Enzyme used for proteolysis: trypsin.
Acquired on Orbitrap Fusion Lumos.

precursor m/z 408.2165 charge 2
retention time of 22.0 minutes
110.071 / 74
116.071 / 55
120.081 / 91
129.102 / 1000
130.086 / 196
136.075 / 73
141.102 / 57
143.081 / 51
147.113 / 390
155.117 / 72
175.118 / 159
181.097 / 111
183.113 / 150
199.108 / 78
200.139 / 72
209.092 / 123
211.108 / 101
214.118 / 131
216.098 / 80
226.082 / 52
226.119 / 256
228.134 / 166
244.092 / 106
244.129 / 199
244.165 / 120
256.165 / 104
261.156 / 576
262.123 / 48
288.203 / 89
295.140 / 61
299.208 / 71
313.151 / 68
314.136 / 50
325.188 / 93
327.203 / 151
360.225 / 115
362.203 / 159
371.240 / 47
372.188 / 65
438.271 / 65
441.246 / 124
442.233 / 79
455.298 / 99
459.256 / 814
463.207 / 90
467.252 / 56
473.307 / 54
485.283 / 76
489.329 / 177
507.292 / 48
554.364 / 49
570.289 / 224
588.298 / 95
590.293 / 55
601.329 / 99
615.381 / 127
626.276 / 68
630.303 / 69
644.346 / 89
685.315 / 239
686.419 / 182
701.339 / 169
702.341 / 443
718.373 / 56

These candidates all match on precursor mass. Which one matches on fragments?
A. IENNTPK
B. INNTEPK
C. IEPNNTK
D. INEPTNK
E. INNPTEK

D, namely INEPTNK. In terms of matched b and y ions, the counts are 4 for A, 5 for B, 3 for C, 7 for D and 4 for E.

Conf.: 99%
Ion assignments: 129.102 y1-H2O+, 459.256 y4+, 261.156 y2+, 702.341 y6+, 147.113 y1+, 685.315 y6-NH3+, 570.289 y5-H2O+, 244.129 y2-NH3+, 130.086 y1-NH3+, 228.134 b2+, 362.203 y3+, 441.246 y4-H2O+, 181.097 internal-PT-H2O, 244.092 internal-NE, 211.108 b2-NH3+, 588.298 y5+, 216.098 internal-TN, 442.233 y4-NH3+, 199.108 internal-PT, 200.139 a2+, 313.151 internal-PTN, 295.140 internal-PTN-H2O, 226.082 internal-NE-H2O
Another precursor seems to contribute: KAAALVNK, charge 2, m/z 407.76; its peaks: 360.225 y3+, 455.298 b5+, 473.307 y4+, 554.364 b6+, 615.381 y6+, 686.419 y7+